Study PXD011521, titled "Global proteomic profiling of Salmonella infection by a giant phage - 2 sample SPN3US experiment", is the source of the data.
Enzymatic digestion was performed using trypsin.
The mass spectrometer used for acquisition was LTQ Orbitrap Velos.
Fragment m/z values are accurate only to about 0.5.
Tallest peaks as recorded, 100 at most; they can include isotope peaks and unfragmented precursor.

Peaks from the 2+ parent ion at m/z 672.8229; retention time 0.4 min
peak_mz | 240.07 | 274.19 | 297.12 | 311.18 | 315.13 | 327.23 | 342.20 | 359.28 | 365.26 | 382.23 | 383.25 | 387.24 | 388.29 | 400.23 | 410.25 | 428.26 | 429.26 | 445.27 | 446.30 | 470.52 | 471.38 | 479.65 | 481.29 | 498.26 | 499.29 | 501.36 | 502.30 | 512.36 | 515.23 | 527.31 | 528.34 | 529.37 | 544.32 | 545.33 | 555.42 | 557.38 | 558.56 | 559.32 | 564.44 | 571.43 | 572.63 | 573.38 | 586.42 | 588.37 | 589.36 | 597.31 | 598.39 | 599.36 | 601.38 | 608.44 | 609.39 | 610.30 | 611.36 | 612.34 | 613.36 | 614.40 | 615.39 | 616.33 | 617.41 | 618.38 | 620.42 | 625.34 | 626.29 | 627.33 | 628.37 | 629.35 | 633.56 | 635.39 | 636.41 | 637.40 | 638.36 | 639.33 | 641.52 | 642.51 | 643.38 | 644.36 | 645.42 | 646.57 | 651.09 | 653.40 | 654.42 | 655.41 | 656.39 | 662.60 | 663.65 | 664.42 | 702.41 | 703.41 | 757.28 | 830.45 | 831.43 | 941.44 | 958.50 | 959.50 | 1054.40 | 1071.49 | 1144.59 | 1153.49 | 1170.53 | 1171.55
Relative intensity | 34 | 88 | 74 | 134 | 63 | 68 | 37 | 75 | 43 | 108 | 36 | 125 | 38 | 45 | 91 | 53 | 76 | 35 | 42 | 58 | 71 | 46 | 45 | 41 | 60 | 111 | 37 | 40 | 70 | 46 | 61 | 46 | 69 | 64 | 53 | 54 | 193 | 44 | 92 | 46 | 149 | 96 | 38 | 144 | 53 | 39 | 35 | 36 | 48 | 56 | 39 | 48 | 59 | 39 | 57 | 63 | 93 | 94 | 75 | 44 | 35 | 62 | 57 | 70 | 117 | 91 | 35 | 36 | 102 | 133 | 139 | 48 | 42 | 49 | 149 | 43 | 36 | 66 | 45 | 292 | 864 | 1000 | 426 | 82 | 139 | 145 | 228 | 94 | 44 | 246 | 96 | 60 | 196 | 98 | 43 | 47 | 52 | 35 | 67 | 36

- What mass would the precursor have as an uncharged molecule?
  The expression (m/z − 1.00728) × 2 evaluates to 1343.631 Da.

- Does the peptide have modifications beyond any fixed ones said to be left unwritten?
  The answer is no.

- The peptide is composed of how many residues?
  It has 12 residues.

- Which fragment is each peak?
  y2	274.19
y4	501.36
y5	588.37
y6	702.41
y7	830.45
y8	958.50
y10	1144.59
y11^2+	637.40
b5	515.23
b6	643.38
b7	757.28
b10	1071.49
b11	1170.53
y11-H2O^2+	628.37
b3-H2O	240.07
b5-NH3	498.26
b6-H2O	625.34
b10-NH3	1054.40
b11-NH3	1153.49
b4 or y3	387.24
prec-H2O^2+	663.65
y4 M+1	502.30
y5 M+1	589.36
b6 M+1	644.36
y6 M+1	703.41
y7 M+1	831.43
y8 M+1	959.50
b11 M+1	1171.55

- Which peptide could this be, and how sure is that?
  AEGEQQNSNLVR (secure)

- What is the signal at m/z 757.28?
  The identity of the m/z 757.28 peak is b7: the first 7 residues (AEGEQQN), charge 1+.